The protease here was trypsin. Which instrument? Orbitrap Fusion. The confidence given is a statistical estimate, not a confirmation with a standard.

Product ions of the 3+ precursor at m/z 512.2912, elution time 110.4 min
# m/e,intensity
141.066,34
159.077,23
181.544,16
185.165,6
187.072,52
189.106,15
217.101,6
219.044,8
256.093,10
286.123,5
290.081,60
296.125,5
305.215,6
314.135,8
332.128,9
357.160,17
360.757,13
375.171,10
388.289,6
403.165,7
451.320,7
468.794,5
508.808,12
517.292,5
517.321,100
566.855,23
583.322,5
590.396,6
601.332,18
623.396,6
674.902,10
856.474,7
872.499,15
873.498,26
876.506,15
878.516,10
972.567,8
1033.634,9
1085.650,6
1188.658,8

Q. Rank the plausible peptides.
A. ADCLVPSEIRK[TMTpro]
Estimated probability: 0.99

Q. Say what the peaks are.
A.
mz,ion
159.077,a2
187.072,b2
189.106,internal CL-CO
217.101,internal CL
219.044,internal DC
290.081,b3
296.125,internal PSE-H2O
305.215,cleaved tag
314.135,internal PSE
332.128,internal DCL
360.757,y3^2
375.171,a4
403.165,b4
451.320,y1
468.794,y5^2
508.808,y6-NH3^2
517.321,y6^2
566.855,y7^2
583.322,internal PSEIR
590.396,y2-NH3
623.396,y8^2
674.902,y9^2
1033.634,y6

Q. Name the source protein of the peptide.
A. Septin-5 (Septin5, Q9Z2Q6), residues 191 to 201; it is shared, with other genes numbering 1.